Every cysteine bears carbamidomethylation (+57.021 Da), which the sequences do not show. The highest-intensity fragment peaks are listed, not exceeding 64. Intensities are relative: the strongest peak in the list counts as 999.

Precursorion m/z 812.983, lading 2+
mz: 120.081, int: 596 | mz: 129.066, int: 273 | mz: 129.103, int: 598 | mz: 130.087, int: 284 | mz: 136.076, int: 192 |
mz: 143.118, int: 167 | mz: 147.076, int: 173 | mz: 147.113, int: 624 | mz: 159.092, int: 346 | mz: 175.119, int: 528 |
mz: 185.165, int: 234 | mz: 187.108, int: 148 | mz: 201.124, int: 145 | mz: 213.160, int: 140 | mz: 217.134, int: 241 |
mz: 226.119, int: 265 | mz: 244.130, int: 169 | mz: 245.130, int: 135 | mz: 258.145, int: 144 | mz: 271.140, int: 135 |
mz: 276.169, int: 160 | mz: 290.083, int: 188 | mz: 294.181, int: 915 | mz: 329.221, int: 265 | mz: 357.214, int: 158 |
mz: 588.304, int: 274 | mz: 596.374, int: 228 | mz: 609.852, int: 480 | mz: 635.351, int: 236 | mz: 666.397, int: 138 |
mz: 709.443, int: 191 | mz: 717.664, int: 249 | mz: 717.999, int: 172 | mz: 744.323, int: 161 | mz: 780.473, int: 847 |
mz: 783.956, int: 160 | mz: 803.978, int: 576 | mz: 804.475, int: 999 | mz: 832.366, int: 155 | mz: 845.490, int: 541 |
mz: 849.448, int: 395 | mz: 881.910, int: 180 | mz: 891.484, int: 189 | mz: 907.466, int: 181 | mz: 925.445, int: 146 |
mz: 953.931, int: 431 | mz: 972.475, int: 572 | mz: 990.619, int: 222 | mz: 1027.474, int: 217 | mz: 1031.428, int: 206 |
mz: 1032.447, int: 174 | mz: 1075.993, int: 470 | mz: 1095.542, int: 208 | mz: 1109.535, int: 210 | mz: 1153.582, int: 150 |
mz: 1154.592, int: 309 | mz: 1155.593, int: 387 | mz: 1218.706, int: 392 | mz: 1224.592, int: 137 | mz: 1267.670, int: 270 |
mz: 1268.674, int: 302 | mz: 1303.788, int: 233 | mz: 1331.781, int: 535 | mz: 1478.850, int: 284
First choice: RPTIQLAPLGGGGLFK
Estimated probability: 90%
PTMs: none
Formula: C75H125N21O19
Explained intensity: 46%
Cleavages seen: 6 of 15
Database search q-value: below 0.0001
Annotation: y1+ 147.11; y2+ 294.18; y7+ 635.35; y9+ 845.49; b6+ 709.44; b7+ 780.47; b9+ 990.62; b13+ 1218.71; b13++ 609.85; b14+ 1331.78; b14++ 666.40; b15+ 1478.85; y1-H2O+ 129.10; y1-NH3+ 130.09; y2-H2O+ 276.17; a14+ 1303.79; precursor-H2O++ 803.98; precursor-NH3++ 804.48; immonium F 120.08

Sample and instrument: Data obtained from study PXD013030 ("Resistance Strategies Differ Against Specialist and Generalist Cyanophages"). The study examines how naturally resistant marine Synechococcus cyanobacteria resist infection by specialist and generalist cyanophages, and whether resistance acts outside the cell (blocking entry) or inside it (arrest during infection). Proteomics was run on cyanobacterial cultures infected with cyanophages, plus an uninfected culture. Sample details: organism: Synechococcus; treatment: cyanophage infection. The digest was prepared with trypsin. Tandem mass spectra were obtained on Q Exactive by means of HCD fragmentation.